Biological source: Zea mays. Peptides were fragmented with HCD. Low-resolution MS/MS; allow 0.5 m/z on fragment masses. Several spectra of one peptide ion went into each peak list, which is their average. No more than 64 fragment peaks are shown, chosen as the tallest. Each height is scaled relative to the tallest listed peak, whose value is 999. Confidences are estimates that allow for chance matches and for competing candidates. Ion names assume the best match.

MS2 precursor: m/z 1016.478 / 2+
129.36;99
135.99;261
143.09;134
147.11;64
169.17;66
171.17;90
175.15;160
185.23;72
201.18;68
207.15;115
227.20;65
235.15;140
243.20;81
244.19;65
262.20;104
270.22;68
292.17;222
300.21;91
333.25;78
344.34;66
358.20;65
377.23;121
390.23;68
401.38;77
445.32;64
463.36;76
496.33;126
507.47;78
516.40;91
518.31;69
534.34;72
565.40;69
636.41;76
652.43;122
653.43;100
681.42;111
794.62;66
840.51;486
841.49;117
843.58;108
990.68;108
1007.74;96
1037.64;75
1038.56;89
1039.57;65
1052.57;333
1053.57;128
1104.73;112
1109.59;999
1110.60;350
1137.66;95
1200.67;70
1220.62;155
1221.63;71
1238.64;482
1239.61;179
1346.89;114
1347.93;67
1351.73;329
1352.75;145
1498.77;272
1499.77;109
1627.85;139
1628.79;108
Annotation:
m/z 175.15: y1 +R
m/z 262.20: y2 +S
m/z 333.25: y3 +A
m/z 496.33: y4 +Y
m/z 652.43: y6 +GV
m/z 840.51: y8 +GM
m/z 1052.57: y10 +PD
m/z 1109.59: y11 +G
m/z 1238.64: y12 +E
m/z 1351.73: y13 +L
m/z 1498.77: y14 +F
m/z 1627.85: y15 +E
m/z 235.15: b2 +AY
m/z 292.17: b3 +G
m/z 534.34: b5 +IE
m/z 681.42: b6 +F
m/z 794.62: b7 +L
m/z 1220.62: y12-H2O
m/z 516.40: b5-H2O
m/z 207.15: a2
m/z 377.23: a4
m/z 1007.74: p-H2O++
m/z 841.49: y8 isotope
m/z 1053.57: y10 isotope
m/z 1110.60: y11 isotope
m/z 1239.61: y12 isotope
m/z 1352.75: y13 isotope
m/z 1499.77: y14 isotope
m/z 1628.79: y15 isotope
Top hit: AYGIEFLEGPDGMGVYASR
Match confidence: 0.99
Monoisotopic mass: 2030.9408 Da; Backbone bonds with an ion: 14 of 18